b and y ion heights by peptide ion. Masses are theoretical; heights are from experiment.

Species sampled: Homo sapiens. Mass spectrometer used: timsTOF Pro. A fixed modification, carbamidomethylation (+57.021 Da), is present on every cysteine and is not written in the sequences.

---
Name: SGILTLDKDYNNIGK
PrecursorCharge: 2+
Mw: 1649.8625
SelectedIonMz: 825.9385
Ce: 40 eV
mz: [204.134, 258.145, 317.218, 371.229, 431.261, 472.277, 545.304, 585.361, 708.367, 823.394, 828.483, 943.509, 951.489, 1066.516, 1106.573, 1179.600, 1220.616, 1280.648, 1334.659]
y: [472, 1000, 104, 519, 104, 651, 274, 576, 528, 198, 415, 481, 245, 292, 349, 208, 104, 226, 368]
assignment: ["y2", "b3", "y3", "b4", "y4", "b5", "y5", "b6", "y6", "y7", "b8", "b9", "y8", "y9", "b10", "y10", "b11", "y11", "b12"]

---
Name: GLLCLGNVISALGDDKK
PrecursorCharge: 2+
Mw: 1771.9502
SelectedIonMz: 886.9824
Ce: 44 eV
mz: [275.208, 284.197, 390.235, 444.228, 557.312, 562.283, 614.333, 675.367, 746.404, 827.444, 833.436, 940.528, 946.520, 1045.589, 1159.632, 1211.682, 1216.653, 1329.737, 1489.768]
y: [516, 598, 268, 1000, 474, 495, 742, 485, 289, 392, 361, 526, 309, 784, 309, 113, 113, 258, 320]
assignment: ["y2", "b3", "y3", "b4", "b5", "y5", "b6", "y6", "y7", "b8", "y8", "b9", "y9", "y10", "y11", "b12", "y12", "y13", "y14"]

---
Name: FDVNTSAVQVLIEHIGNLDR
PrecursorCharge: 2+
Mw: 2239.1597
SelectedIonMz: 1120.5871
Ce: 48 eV
mz: [362.171, 476.214, 517.273, 574.294, 577.262, 664.294, 687.378, 735.331, 824.437, 834.399, 953.480, 962.458, 1061.526, 1066.564, 1174.610, 1179.648, 1406.775]
y: [261, 957, 315, 1000, 598, 250, 228, 109, 783, 120, 446, 370, 446, 663, 228, 511, 500]
assignment: ["b3", "b4", "y4", "y5", "b5", "b6", "y6", "b7", "y7", "b8", "y8", "b9", "b10", "y9", "b11", "y10", "y12"]

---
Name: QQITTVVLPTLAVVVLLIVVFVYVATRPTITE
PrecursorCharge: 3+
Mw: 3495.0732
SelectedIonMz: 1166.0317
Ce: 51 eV
mz: [249.108, 362.192, 370.208, 471.256, 560.293, 671.372, 716.394, 748.411, 770.441, 817.441, 883.525, 888.479, 987.547, 1150.610, 1151.693, 1396.747]
y: [130, 750, 310, 450, 910, 210, 210, 440, 490, 1000, 610, 270, 540, 110, 710, 370]
assignment: ["y2", "y3", "b3", "b4", "y5", "b6", "y6", "y13²⁺", "b7", "y7", "b8", "y8", "y9", "y10", "y21²⁺", "y12"]

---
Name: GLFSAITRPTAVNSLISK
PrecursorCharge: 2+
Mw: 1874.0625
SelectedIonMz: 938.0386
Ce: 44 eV
mz: [234.145, 318.181, 347.229, 405.213, 460.313, 476.250, 547.345, 589.334, 661.388, 690.382, 760.456, 846.483, 943.536, 1029.594, 1044.584, 1214.689, 1286.743, 1415.764, 1641.932]
y: [285, 423, 380, 525, 365, 219, 1000, 621, 525, 168, 226, 438, 321, 423, 80, 73, 168, 73, 168]
assignment: ["y2", "b3", "y3", "b4", "y4", "b5", "y5", "b6", "y6", "b7", "y7", "b8", "b9", "y10", "b10", "b12", "y12", "b14", "b16"]